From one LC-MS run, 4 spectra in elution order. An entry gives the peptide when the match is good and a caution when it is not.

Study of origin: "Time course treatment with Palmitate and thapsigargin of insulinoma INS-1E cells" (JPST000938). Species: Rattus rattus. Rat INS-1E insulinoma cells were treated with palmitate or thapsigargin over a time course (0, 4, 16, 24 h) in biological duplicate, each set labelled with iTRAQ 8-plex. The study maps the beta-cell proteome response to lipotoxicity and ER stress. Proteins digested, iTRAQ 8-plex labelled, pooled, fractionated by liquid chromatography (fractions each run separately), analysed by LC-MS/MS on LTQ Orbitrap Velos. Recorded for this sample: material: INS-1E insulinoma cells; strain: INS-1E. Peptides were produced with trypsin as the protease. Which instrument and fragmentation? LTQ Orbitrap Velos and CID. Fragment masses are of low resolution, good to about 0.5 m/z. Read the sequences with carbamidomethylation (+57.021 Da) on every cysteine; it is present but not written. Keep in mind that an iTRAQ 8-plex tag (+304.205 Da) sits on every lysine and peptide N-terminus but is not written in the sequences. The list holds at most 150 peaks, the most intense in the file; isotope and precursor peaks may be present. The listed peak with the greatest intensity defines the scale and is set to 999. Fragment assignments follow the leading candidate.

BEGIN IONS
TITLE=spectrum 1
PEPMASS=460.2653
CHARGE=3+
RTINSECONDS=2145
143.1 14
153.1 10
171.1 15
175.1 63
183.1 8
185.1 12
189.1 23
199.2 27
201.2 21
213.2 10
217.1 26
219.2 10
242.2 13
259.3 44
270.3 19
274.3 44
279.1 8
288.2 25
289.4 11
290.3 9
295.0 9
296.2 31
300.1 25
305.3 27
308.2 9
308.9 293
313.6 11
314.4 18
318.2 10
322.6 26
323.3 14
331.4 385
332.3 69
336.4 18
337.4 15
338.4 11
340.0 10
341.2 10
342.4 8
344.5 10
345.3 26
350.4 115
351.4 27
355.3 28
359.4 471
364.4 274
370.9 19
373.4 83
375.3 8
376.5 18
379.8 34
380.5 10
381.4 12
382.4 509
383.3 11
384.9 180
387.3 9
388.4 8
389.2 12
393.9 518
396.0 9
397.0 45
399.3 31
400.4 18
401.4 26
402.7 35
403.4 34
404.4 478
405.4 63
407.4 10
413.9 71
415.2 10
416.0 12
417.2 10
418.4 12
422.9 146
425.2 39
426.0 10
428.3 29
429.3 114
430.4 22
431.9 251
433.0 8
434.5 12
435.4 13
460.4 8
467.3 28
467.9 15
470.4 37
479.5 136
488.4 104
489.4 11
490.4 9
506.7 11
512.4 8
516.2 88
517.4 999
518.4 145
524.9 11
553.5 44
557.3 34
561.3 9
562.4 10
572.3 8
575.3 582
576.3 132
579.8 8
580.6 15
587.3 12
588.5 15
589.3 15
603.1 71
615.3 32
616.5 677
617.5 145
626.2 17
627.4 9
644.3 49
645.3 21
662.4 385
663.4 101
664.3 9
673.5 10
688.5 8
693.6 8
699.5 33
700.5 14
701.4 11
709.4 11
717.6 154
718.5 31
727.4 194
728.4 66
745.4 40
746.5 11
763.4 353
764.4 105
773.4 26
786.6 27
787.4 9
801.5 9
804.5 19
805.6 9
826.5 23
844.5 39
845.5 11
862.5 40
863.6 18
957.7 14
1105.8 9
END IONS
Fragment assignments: 175.1 is y1 +R; 274.3 is y2 +V; 575.3 is y5 +EN(+0.98)G; 288.2 is y5++; 662.4 is y6 +S; 763.4 is y7 +T; 382.4 is y7++; 862.5 is y8 +V; 431.9 is y8++; 488.4 is y9++ +I; 404.4 is b1 +V; 517.4 is b2 +I; 616.5 is b3 +V; 308.9 is b3++; 717.6 is b4 +T; 359.4 is b4++; 467.3 is b6++ +SE; 553.5 is b8++ +N(+0.98)G; 603.1 is b9++ +V; 428.3 is y4-H2O; 429.3 is y4-NH3; 644.3 is y6-H2O; 745.4 is y7-H2O; 373.4 is y7-H2O++; 844.5 is y8-H2O; 422.9 is y8-H2O++; 479.5 is y9-H2O++; 699.5 is b4-H2O; 786.6 is b5-H2O; 393.9 is b5-H2O++; 331.4 is y3 or y6++; 405.4 is b1 isotope; 430.4 is y4-NH3 isotope; 518.4 is b2 isotope; 576.3 is y5 isotope; 617.5 is b3 isotope; 663.4 is y6 isotope; 700.5 is b4-H2O isotope; 718.5 is b4 isotope; 746.5 is y7-H2O isotope; 764.4 is y7 isotope; 787.4 is b5-H2O isotope; 845.5 is y8-H2O isotope; 863.6 is y8 isotope
Top candidate: VIVTSEN(+0.98)GVR, fairly high, 95%
Bond coverage: 8 of 9

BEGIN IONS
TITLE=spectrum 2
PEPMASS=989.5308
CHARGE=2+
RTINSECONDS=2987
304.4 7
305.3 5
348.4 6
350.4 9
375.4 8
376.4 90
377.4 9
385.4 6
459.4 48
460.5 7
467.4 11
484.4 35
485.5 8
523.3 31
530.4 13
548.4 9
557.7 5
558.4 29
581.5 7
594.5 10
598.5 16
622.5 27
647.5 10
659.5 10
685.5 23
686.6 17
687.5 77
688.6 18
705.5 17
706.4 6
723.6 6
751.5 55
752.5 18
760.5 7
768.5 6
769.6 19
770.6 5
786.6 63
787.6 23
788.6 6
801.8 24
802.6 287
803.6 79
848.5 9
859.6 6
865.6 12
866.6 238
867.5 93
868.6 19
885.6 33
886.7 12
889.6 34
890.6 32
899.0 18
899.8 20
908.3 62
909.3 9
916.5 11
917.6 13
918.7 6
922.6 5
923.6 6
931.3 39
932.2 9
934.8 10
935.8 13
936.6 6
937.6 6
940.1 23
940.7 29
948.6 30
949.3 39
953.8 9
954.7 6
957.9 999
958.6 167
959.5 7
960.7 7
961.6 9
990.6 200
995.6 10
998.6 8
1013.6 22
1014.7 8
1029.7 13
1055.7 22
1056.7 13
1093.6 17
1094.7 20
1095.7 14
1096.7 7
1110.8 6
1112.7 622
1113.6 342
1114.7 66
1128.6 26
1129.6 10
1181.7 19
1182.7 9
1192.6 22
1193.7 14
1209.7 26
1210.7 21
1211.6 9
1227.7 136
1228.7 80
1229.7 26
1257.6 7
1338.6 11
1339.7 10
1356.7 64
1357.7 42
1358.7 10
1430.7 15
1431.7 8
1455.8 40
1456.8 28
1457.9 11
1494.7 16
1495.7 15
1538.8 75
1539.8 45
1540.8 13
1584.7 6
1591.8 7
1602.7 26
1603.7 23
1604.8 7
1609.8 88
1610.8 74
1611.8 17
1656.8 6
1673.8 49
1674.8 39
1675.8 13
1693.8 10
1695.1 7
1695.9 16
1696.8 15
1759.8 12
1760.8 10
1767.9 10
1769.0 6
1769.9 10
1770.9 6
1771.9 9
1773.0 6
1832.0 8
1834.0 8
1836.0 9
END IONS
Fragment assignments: 484.4 is y4; 685.5 is y6 +SN; 786.6 is y7 +T; 885.6 is y8 +V; 1055.7 is y10 +GL; 1112.7 is y11 +G; 1227.7 is y12 +N(+0.98); 1455.8 is y14 +VE; 376.4 is b1 +A; 523.3 is b2 +M(+15.99); 622.5 is b3 +V; 751.5 is b4 +E; 866.6 is b5 +N(+0.98); 1192.6 is b9; 1094.7 is y11-H2O; 1209.7 is y12-H2O; 377.4 is b1 isotope; 485.5 is y4 isotope; 752.5 is b4 isotope; 787.6 is y7 isotope; 867.5 is b5 isotope; 886.7 is y8 isotope; 1056.7 is y10 isotope; 1113.6 is y11 isotope; 1193.7 is b9 isotope; 1228.7 is y12 isotope; 1456.8 is y14 isotope
Top candidate: AM(+15.99)VEN(+0.98)GGLVTSNPLRV, high, 99%
Bond coverage: 10 of 15

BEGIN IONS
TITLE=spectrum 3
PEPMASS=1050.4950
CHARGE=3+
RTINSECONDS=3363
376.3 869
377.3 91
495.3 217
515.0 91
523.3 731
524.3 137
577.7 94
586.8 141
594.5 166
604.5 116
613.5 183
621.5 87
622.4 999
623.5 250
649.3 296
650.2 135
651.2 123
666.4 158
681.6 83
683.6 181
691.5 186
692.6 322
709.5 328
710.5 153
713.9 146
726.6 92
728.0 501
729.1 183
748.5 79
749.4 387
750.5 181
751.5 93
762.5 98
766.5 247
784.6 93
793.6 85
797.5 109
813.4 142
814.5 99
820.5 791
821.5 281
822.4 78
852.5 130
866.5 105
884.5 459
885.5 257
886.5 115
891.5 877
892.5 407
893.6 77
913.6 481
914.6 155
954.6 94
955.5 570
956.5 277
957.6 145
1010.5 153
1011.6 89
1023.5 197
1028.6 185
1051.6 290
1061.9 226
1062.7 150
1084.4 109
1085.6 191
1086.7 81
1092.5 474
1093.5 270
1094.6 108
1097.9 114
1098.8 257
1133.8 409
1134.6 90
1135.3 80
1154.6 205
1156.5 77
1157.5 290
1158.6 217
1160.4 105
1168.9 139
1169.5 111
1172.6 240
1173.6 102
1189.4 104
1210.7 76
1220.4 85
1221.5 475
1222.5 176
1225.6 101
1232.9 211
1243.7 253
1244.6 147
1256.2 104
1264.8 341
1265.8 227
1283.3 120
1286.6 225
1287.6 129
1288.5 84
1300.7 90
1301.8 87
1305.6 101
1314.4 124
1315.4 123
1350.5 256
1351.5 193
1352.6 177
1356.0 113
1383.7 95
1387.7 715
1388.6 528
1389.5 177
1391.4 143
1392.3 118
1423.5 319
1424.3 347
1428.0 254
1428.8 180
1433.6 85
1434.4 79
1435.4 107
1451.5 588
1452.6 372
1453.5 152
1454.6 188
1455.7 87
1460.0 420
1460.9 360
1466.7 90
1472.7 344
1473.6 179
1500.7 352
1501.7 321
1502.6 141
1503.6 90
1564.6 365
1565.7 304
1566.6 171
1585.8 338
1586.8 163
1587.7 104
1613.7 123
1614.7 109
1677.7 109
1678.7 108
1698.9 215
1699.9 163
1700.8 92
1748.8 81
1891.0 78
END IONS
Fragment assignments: 666.4 is y5; 813.4 is y6 +M(+15.99); 884.5 is y7 +A; 955.5 is y8 +A; 1092.5 is y9 +H; 1221.5 is y10 +E; 1350.5 is y11 +E; 1451.5 is y12 +T; 1564.6 is y13 +I; 1677.7 is y14 +I; 1748.8 is y15 +A; 1264.8 is y24++; 1314.4 is y25++ +V; 1387.7 is y26++ +F; 376.3 is b1 +A; 523.3 is b2 +F; 622.4 is b3 +V; 709.5 is b4 +S; 766.5 is b5 +G; 913.6 is b6 +F; 1028.6 is b7 +D; 1085.6 is b8 +G; 1172.6 is b9 +S; 1243.7 is b10 +A; 1300.7 is b11 +G; 1472.7 is b13 +TA; 1585.8 is b14 +I; 793.6 is b14++; 1698.9 is b15 +I; 1133.8 is b20++; 1460.0 is b25++; 649.3 is y5-NH3; 1433.6 is y12-H2O; 691.5 is b4-H2O; 748.5 is b5-H2O; 1010.5 is b7-H2O; 1154.6 is b9-H2O; 1383.7 is b12-H2O; 728.0 is b13-H2O++; 891.5 is b16-H2O++; 495.3 is a2; 377.3 is b1 isotope; 524.3 is b2 isotope; 623.5 is b3 isotope; 650.2 is y5-NH3 isotope; 710.5 is b4 isotope; 885.5 is y7 isotope; 914.6 is b6 isotope; 956.5 is y8 isotope; 1011.6 is b7-H2O isotope; 1086.7 is b8 isotope; 1093.5 is y9 isotope; 1173.6 is b9 isotope; 1222.5 is y10 isotope; 1244.6 is b10 isotope; 1301.8 is b11 isotope; 1351.5 is y11 isotope; 1434.4 is y12-H2O isotope; 1452.6 is y12 isotope; 1473.6 is b13 isotope; 1565.7 is y13 isotope; 1586.8 is b14 isotope; 1678.7 is y14 isotope; 1699.9 is b15 isotope
Top candidate: AFVSGFDGSAGTAIITEEHAAM(+15.99)W(+31.99)TDGR, fairly high, 85%
Bond coverage: 23 of 26

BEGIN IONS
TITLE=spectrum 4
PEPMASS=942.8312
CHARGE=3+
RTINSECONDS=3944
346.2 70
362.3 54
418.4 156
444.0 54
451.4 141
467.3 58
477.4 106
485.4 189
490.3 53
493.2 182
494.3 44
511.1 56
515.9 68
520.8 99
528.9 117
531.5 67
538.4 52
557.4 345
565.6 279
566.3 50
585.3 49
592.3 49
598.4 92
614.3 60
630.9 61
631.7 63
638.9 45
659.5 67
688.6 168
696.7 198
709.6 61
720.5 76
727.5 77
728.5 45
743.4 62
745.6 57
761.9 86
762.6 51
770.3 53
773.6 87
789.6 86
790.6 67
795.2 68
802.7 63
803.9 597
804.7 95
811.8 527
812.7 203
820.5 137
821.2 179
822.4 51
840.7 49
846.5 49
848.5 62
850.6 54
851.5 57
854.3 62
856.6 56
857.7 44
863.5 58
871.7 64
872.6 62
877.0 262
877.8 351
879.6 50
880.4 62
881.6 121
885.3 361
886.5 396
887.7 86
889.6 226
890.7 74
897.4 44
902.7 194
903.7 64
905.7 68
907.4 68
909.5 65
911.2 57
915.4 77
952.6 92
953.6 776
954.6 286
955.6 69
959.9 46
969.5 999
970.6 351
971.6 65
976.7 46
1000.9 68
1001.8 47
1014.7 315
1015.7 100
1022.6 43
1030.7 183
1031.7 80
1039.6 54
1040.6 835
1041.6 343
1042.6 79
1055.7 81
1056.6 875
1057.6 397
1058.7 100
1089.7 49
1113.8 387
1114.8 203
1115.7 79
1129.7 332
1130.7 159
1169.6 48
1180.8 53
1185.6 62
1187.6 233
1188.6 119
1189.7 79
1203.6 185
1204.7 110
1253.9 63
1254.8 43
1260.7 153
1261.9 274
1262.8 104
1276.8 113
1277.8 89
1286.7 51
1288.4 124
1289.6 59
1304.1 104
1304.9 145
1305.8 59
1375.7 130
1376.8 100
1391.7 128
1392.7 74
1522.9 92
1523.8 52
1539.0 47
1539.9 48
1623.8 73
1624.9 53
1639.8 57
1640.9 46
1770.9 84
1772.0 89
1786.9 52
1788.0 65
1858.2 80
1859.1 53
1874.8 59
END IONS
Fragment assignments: 451.4 is y1 +K; 598.4 is y2 +M(+15.99); 727.5 is y3 +E; 856.6 is y4 +E; 969.5 is y5 +P(+15.99); 485.4 is y5++; 1056.6 is y6 +S; 528.9 is y6++; 1203.6 is y7 +F; 418.4 is b1 +I; 531.5 is b2 +L; 659.5 is b3 +Q; 773.6 is b4 +N; 1014.7 is b6 +IQ; 1113.8 is b7 +V; 557.4 is b7++; 1260.7 is b8 +F; 1375.7 is b9 +D; 688.6 is b9++; 1522.9 is b10 +F; 761.9 is b10++; 1770.9 is b12 +TF; 1039.6 is y6-NH3; 1286.7 is y8-H2O; 803.9 is b11-H2O++; 877.0 is b12-H2O++; 886.5 is b12++ or b5; 728.5 is y3 isotope; 970.6 is y5 isotope; 1015.7 is b6 isotope; 1057.6 is y6 isotope; 1114.8 is b7 isotope; 1204.7 is y7 isotope; 1376.8 is b9 isotope; 1523.8 is b10 isotope; 1772.0 is b12 isotope
Top candidate: ILQNIQVFDFTFSP(+15.99)EEM(+15.99)K, low, 45%